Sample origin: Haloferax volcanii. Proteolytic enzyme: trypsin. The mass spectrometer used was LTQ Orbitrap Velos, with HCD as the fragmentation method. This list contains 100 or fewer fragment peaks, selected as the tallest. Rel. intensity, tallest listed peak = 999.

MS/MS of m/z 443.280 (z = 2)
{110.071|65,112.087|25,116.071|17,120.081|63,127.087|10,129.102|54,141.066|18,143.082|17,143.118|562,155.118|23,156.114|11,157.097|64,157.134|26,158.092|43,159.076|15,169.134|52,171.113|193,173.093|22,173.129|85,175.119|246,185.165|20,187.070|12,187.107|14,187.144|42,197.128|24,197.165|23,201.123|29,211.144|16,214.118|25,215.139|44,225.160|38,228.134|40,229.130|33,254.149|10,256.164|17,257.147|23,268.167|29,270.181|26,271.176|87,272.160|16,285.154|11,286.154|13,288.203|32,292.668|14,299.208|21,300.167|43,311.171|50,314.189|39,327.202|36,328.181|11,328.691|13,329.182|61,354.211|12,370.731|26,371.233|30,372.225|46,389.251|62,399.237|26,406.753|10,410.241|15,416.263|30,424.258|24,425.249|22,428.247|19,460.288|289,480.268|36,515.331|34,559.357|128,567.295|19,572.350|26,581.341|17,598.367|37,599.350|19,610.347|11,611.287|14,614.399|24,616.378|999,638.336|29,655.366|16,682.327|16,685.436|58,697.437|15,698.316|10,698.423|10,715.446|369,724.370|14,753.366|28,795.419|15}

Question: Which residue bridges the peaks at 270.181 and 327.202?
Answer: The gap is 57.021, which matches glycine (G), residue mass 57.021.

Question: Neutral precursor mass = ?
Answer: 884.545 Da; that is (m/z − 1.00728) times 2.

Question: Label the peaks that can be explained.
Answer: 112.087 Imm-R-NH3; 129.102 int(VG-CO); 143.118 a2; 157.097 int(VG); 158.092 y1-NH3; 171.113 b2; 173.093 int(AT); 175.119 y1; 187.144 int(TI-CO); 197.128 int(TI-H2O); 215.139 int(TI); 228.134 int(GVA); 254.149 int(VAT-H2O); 256.164 int(VGV); 270.181 b3; 271.176 y2-NH3; 272.160 int(VAT); 288.203 y2; 299.208 a4; 327.202 b4; 329.182 int(GVAT); 372.225 y3-NH3; 389.251 y3; 460.288 y4; 559.357 y5; 599.350 y6-NH3; 616.378 y6; 697.437 y7-H2O; 698.423 y7-NH3; 715.446 y7

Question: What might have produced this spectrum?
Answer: {"GLVGVATIR": "secure"}

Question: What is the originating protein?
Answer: GTP-binding protein (JK351_04035, A0A8T5BXJ7), residues 110 to 118.

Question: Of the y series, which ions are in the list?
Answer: y1, y2, y3, y4, y5, y6 and y7.

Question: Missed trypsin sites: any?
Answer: Zero.